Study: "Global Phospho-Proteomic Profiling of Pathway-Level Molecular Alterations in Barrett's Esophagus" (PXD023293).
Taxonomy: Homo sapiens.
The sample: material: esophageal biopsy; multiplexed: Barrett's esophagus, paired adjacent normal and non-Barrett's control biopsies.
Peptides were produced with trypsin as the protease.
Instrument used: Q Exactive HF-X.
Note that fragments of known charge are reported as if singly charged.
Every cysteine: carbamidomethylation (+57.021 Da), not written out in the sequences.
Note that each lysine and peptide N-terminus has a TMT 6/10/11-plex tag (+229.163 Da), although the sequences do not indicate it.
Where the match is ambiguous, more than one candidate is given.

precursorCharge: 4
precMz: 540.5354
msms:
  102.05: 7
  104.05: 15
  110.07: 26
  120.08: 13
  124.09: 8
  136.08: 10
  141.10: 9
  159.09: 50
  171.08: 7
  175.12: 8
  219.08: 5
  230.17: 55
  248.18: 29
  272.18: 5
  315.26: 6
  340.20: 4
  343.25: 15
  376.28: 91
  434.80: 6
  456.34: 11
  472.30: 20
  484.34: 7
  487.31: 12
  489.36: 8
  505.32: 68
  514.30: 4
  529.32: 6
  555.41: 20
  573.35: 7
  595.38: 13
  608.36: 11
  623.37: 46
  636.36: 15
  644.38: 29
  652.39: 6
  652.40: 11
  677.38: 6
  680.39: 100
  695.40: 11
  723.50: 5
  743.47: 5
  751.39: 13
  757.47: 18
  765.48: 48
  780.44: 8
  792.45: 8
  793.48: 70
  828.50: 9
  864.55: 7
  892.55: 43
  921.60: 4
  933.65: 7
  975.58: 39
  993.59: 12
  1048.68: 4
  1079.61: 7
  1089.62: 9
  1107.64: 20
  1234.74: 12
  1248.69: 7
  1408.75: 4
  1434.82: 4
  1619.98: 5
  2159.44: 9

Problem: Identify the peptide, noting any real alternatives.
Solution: IEHGIITNWDDMEK
Confidence in the match: firm, 99%

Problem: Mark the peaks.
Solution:
ion	m/z
y1	376.28
y2	505.32
y3	636.36
y4	751.39
b1	343.25
b2	472.30
b6	892.55
b7	993.59
b8	1107.64
b10	1408.75
y2-H2O	487.31
b7-H2O	975.58
b8-H2O	1089.62
a1	315.26
a6	864.55
immonium E	102.05
immonium M	104.05
immonium H	110.07
immonium W	159.09
tag ion	230.17

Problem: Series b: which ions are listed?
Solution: b1, b2, b6, b7, b8 and b10.

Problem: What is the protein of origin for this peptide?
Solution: Actin, alpha skeletal muscle (ACTA1, P68133), residues 73 to 86 (not unique: other genes encoding it, 3).

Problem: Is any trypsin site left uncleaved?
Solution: None.

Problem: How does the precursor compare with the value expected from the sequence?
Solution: A theoretical m/z of 540.5356 puts the error at -0.4 ppm.